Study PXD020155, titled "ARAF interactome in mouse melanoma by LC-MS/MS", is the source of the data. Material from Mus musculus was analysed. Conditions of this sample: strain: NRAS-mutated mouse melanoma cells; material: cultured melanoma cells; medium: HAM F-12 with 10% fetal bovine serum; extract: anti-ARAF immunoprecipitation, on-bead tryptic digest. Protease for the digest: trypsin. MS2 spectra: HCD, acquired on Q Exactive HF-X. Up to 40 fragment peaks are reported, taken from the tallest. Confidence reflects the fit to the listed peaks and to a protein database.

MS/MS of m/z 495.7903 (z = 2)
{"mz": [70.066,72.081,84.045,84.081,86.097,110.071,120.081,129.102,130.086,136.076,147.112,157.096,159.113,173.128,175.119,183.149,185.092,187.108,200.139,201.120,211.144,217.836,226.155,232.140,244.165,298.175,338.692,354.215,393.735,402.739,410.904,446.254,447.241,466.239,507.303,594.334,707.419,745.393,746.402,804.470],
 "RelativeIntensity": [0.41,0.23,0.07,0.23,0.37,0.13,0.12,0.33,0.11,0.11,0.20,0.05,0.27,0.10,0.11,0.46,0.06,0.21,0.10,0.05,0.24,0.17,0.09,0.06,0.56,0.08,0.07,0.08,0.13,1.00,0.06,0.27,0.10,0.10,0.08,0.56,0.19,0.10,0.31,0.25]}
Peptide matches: {"VSPLSFGRK": "99%"}
Molecular formula: C45H75N13O12
Share of listed intensity explained: 72%
Species: Mus musculus
Residues whose order the peaks leave open: F6-R8
Peak assignments: [(70.066, "imm P"), (72.081, "imm V"), (84.081, "imm K-NH3"), (86.097, "imm L/I"), (120.081, "imm F"), (129.102, "y1-H2O"), (130.086, "y1-NH3"), (147.112, "y1"), (157.096, "internal-SP-CO"), (159.113, "a2"), (183.149, "internal-PL-CO"), (185.092, "internal-SP"), (187.108, "b2"), (211.144, "internal-PL"), (298.175, "internal-SPL"), (354.215, "y6²⁺"), (393.735, "y7-H2O²⁺"), (402.739, "y7²⁺"), (446.254, "y8²⁺"), (507.303, "y4"), (594.334, "y5"), (707.419, "y6"), (804.470, "y7")]